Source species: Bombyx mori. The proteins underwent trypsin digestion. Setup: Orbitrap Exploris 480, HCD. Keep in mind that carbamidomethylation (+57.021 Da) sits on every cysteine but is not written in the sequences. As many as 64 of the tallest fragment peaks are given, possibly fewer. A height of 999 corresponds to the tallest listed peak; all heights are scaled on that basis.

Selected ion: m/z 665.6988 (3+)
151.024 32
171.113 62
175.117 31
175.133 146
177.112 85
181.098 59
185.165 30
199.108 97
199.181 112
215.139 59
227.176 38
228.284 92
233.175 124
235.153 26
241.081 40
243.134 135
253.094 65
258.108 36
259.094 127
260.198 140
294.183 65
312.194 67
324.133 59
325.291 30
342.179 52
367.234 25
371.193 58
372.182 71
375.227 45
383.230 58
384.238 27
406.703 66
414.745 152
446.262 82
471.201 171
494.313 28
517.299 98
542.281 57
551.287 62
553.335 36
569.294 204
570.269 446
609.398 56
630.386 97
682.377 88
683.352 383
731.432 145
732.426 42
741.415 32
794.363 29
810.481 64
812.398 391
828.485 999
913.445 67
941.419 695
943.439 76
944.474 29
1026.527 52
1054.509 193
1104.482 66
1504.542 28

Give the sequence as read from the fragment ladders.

Neutral precursor mass: 1994.075 Da, from m/z 665.6988 at charge 3+.

Beginning at water plus a proton (19.018), read the y ions from the C-terminus:
y2 260.198: +241.180 = a gap consistent with K + L/I
y3 375.227: +115.029 = D
y4 446.262: +71.035 = A
y5 517.299: +71.037 = A
y6 630.386: +113.087 = L/I
y7 731.432: +101.046 = T
y8 828.485: +97.053 = P
Delta (MH+ - last y): 1166.60 = an unresolved gap

Series: b; read from: N-terminus; start: a proton (1.007):
b2 253.094: +252.087 = a gap consistent with D + H
b3 324.133: +71.039 = A
b4 471.201: +147.068 = F
b5 570.269: +99.068 = V
b6 683.352: +113.083 = L/I
b7 812.398: +129.046 = E

Joining the ladders at b 812.398 and y 828.485: 355.21 = an unresolved gap

From these steps alone: [gap 252.087]AFVLE[gap 355.21]PTLAAD[gap 241.180]. Each L may be isoleucine.

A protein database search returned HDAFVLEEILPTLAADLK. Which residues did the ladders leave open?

HD weighs 252.086, for the gap of 252.087.
EIL weighs 355.211, for the gap of 355.21.
LK weighs 241.179, for the gap of 241.180.
Total: 1994.072 Da calculated, 1994.075 Da from the precursor.

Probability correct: 0.99
Peak identities:
y(2)	260.198
y(3)	375.227
y(4)	446.262
y(5)	517.299
y(6)	630.386
y(7)	731.432
y(8)	828.485
y(8) 2+	414.745
b(2)	253.094
b(3)	324.133
b(4)	471.201
b(5)	570.269
b(6)	683.352
b(6) 2+	342.179
b(7)	812.398
b(7) 2+	406.703
y(8)-H2O	810.481
int. PT-CO	171.113
int. PT-H2O	181.098
int. PT	199.108
int. IL-CO	199.181
int. TL	215.139
int. IL	227.176
int. EE-H2O	241.081
int. LE	243.134
int. AAD	258.108
int. EE	259.094
int. LPT-H2O	294.183
int. LPT	312.194
int. LAAD	371.193
int. PTLA	383.230
int. PTLAAD	569.294